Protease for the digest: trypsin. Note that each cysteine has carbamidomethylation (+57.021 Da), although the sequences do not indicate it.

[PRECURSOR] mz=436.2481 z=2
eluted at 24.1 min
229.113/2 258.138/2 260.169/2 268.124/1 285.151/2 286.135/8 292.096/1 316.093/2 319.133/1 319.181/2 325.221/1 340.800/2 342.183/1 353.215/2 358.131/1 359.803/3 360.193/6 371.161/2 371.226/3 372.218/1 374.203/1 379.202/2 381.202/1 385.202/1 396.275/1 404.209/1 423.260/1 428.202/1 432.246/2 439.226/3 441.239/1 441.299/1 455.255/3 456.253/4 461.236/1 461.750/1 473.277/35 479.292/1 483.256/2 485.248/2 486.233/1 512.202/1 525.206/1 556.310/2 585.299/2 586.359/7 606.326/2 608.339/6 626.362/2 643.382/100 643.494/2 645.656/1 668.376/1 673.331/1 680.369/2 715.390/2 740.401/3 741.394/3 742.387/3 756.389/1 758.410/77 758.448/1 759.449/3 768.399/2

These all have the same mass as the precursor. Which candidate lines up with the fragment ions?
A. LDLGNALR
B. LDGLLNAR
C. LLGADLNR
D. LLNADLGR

Best fit: B
Matched ions (b and y): 3 for A, 7 for B, 1 for C and 1 for D.

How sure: 99%
Fragment matches: y6 (643.38); y7 (758.41); y4 (473.28); b3 (286.14); y5 (586.36); y3 (360.19); b6-H2O (608.34); y4-NH3 (456.25); y7-H2O (740.40); y7-NH3 (741.39); a3 (258.14); b2 (229.11); b7-NH3 (680.37); b6 (626.36); b3-H2O (268.12); y3-H2O (342.18); b4-H2O (381.20)